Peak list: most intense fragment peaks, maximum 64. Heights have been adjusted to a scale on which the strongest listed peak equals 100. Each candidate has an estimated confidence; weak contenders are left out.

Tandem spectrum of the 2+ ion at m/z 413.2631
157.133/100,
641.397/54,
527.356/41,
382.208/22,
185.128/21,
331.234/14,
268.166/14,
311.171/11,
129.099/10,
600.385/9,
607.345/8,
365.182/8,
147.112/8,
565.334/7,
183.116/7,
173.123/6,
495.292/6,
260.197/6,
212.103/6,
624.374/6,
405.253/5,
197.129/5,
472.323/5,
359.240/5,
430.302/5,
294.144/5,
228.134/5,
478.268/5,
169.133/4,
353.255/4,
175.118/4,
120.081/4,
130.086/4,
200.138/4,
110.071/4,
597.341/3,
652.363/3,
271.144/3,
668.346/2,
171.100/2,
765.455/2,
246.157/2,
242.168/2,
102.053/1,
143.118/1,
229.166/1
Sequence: AINPVAIK (prob. 0.99)
Modifications: none; Elemental formula: C38H68N10O10; Monoisotopic mass: 824.5120 Da; Mass error: -0.4 ppm; Explained intensity: 75%; Bond coverage: 6 of 7; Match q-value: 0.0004; Observed mass: 824.512 Da; Residues the ladder does not order: A1-I2
Ions assigned: 147.112 = y1; 260.197 = y2; 331.234 = y3; 430.302 = y4; 527.356 = y5; 641.397 = y6; 185.128 = b2; 495.292 = b5; 130.086 = y1-NH3; 624.374 = y6-NH3; 478.268 = b5-NH3; 157.133 = a2; 169.133 = int(PV-CO); 197.129 = int(PV); 200.138 = int(IN-CO); 212.103 = int(NP); 228.134 = int(IN); 268.166 = int(PVA); 311.171 = int(NPV); 382.208 = int(NPVA)

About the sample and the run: Peptides were generated by digestion with trypsin.